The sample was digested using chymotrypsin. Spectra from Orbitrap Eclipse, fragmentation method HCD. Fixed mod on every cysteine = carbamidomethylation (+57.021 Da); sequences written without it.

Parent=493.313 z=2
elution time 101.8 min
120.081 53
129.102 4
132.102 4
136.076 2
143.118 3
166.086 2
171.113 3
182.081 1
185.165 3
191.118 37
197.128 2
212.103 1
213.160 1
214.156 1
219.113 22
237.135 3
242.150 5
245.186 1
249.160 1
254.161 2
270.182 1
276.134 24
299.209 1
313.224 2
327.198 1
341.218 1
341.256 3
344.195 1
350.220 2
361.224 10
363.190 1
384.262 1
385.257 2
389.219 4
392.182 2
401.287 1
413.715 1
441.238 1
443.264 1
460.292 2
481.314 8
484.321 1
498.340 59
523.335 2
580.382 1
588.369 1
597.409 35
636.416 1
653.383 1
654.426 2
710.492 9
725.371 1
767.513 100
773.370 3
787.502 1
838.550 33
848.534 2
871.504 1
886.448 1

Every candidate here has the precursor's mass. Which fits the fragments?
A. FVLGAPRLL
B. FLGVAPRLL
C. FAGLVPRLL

(C)
The matched b and y ions number 5 for A, 5 for B and 13 for C.

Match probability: 0.99
Assignments: 120.081 is immonium F, 132.102 is y1, 143.118 is GL-CO internal, 171.113 is GL internal, 185.165 is LV-CO internal, 191.118 is a2, 197.128 is VP internal, 213.160 is LV internal, 219.113 is b2, 242.150 is AGL internal, 245.186 is y2, 254.161 is PR internal, 270.182 is GLV internal, 276.134 is b3, 299.209 is y5²⁺, 341.218 is AGLV internal, 361.224 is a4, 384.262 is y7²⁺, 389.219 is b4, 401.287 is y3, 481.314 is y4-NH3, 498.340 is y4, 580.382 is y5-NH3, 597.409 is y5, 710.492 is y6, 767.513 is y7, 838.550 is y8